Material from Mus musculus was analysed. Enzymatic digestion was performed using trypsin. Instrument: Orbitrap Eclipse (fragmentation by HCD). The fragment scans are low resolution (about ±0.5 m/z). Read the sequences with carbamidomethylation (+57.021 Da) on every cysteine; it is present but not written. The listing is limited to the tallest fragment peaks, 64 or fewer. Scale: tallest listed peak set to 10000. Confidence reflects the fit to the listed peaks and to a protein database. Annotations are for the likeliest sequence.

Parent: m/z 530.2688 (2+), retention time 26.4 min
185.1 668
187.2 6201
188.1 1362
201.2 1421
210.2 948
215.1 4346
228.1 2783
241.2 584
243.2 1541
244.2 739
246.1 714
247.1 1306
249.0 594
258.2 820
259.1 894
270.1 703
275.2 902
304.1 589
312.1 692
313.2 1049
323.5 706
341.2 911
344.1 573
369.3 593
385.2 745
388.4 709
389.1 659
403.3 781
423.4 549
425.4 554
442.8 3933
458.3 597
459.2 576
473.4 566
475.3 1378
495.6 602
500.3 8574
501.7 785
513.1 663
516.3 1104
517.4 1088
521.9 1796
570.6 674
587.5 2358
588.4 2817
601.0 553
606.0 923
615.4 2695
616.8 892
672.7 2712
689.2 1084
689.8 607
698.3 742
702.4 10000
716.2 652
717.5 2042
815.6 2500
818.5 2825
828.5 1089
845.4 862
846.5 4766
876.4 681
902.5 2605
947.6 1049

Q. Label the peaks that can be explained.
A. 187.2 is a(2), 215.1 is b(2), 258.2 is y(2)-NH3, 275.2 is y(2), 344.1 is b(3), 388.4 is y(3), 423.4 is y(8)++, 473.4 is b(4), 516.3 is y(5), 587.5 is y(6), 828.5 is y(8)-NH3, 845.4 is y(8)

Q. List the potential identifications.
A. DVEEAGALQK 0.99